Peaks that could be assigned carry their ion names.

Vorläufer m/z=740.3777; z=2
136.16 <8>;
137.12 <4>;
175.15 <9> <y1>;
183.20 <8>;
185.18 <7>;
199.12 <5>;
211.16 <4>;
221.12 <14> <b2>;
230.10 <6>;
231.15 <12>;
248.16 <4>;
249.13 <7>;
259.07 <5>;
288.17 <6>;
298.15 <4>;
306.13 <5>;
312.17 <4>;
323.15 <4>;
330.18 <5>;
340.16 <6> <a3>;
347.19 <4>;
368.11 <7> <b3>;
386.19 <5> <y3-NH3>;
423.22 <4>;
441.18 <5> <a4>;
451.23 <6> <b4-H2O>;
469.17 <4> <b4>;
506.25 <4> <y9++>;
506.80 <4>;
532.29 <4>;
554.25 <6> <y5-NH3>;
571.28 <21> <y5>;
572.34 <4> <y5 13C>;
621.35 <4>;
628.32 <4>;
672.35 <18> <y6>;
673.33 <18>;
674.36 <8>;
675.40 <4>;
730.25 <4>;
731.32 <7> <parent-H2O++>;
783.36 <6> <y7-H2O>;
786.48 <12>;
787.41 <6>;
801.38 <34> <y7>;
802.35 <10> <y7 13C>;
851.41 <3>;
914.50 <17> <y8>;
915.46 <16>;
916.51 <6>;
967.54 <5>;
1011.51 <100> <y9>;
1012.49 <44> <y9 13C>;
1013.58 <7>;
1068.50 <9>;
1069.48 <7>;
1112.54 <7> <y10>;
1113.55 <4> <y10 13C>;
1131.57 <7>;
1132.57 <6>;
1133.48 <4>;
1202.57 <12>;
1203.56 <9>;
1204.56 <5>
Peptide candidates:
- YGFTPIETPAVER (99%)
Formula: C68H102N16O21
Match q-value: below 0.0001
Measured neutral mass: 1478.741 Da

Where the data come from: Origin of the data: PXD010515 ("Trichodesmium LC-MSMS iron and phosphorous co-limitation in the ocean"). The sample was prepared from Trichodesmium erythraeum IMS101. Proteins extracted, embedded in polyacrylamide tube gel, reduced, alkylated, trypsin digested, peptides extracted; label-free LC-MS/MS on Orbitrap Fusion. Experimental condition: strain: IMS101. Cleavage enzyme: trypsin. Acquired on Orbitrap Fusion. The fragment scans are low resolution (about ±0.5 m/z).